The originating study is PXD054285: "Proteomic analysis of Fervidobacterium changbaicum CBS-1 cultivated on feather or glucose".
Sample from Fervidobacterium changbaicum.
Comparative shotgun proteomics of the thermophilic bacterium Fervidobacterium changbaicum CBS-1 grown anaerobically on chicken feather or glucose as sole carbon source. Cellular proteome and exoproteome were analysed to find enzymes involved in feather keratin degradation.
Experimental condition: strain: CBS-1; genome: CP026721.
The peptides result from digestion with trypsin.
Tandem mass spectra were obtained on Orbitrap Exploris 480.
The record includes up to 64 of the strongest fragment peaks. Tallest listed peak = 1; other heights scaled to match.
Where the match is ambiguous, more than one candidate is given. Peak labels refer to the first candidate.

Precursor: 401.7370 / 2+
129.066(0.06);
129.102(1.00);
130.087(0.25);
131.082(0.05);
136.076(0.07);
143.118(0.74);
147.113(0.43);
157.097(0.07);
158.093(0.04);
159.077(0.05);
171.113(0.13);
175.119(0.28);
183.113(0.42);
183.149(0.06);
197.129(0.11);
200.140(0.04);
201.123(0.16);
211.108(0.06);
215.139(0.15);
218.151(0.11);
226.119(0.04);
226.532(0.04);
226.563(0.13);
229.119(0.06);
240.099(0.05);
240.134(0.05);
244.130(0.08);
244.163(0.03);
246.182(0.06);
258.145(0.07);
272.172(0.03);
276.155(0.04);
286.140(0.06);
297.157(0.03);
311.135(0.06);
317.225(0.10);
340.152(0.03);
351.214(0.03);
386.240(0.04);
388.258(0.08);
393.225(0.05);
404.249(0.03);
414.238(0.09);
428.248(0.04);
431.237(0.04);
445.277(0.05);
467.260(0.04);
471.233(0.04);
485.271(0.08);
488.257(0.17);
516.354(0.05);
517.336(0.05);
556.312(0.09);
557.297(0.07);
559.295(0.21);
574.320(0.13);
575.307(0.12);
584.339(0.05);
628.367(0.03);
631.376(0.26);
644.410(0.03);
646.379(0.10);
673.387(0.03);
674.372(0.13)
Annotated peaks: 147.113 (y(1)) | 276.155 (y(2)) | 404.249 (y(3)) | 517.336 (y(4)) | 646.379 (y(5)) | 157.097 (b(2)) | 286.140 (b(3)) | 130.087 (y(1)-NH3) | 386.240 (y(3)-H2O) | 628.367 (y(5)-H2O) | 129.102 (a(2)) | 258.145 (a(3)) | 393.225 (p-NH3^2+)
Rank 1: GVEIKEK
How sure: toss-up, 50%
Other contenders: GVELKEK, toss-up, 45%
I/L variants: identical fragment masses.
Observed mass: 801.459 Da
Apparently also in the isolation window: GIDKAVAK (2+), giving 171.113 (b(2)) | 218.151 (y(2)) | 388.258 (y(4)) | 414.238 (b(4)) | 485.271 (b(5)) | 516.354 (y(5)) | 584.339 (b(6)) | 631.376 (y(6))